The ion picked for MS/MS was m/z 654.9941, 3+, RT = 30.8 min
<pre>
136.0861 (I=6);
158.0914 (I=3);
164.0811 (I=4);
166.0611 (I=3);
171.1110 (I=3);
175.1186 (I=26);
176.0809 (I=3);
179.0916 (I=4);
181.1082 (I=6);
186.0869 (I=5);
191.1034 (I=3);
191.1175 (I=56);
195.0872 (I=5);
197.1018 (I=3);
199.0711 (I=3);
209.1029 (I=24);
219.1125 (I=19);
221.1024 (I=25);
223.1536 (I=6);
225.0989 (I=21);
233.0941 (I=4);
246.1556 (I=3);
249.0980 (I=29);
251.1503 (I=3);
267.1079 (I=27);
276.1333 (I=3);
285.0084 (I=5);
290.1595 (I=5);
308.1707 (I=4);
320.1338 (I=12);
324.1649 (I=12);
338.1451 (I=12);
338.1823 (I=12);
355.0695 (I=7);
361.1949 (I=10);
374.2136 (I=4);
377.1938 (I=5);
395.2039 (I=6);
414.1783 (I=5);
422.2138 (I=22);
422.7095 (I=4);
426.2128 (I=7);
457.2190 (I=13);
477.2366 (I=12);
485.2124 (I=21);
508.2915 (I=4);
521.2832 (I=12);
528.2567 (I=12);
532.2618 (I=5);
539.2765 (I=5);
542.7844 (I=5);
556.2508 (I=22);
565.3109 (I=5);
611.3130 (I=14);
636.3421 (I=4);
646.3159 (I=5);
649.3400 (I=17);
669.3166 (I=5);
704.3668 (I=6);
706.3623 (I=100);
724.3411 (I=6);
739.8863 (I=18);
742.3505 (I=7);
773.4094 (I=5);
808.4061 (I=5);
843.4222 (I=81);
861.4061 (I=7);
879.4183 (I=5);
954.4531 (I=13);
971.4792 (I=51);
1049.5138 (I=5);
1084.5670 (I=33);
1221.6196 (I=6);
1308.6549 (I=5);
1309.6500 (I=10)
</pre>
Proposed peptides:
1. AFEHAVSHLQHGQFQAR (99%)
Error: -0.2 ppm; Cleavages seen: 15 of 16; Protein's organism: Homo sapiens; Order taken from the database: A1-F2
Matched peaks:
y1: 175.1186
y2: 246.1556
y3: 374.2136
y4: 521.2832
y5: 649.3400
y6: 706.3623
y7: 843.4222
y7^2+: 422.2138
y8: 971.4792
y9: 1084.5670
y9^2+: 542.7844
y10: 1221.6196
y10^2+: 611.3130
y11: 1308.6549
y12^2+: 704.3668
y13^2+: 739.8863
y14^2+: 808.4061
y14^3+: 539.2765
b2: 219.1125
b4: 485.2124
b5: 556.2508
b7: 742.3505
y1-17: 158.0914
y8-17: 954.4531
y11-17^2+: 646.3159
b7-18: 724.3411
b8-18: 861.4061
a2: 191.1175
a4: 457.2190
a5: 528.2567
int(AV): 171.1110
int(HA-28): 181.1082
int(GQ): 186.0869
int(HG): 195.0872
int(SH-28): 197.1018
int(HA): 209.1029
int(HL-28): 223.1536
int(SH): 225.0989
int(EH-18): 249.0980
int(HL): 251.1503
int(EH): 267.1079
int(QF): 276.1333
int(HAV): 308.1707
int(EHA-18): 320.1338
int(VSH): 324.1649
int(EHA): 338.1451
int(SHL): 338.1823
int(HAVS): 395.2039
int(FEH): 414.1783

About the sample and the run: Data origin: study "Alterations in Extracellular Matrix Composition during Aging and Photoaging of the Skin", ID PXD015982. The sample derives from Homo sapiens. Recorded for this sample: material: skin, inner arm (sun-protected); extract: cellular fraction (NaCl/CHAPS). The peptides come from proteins digested with trypsin. The data come from LTQ Orbitrap Velos.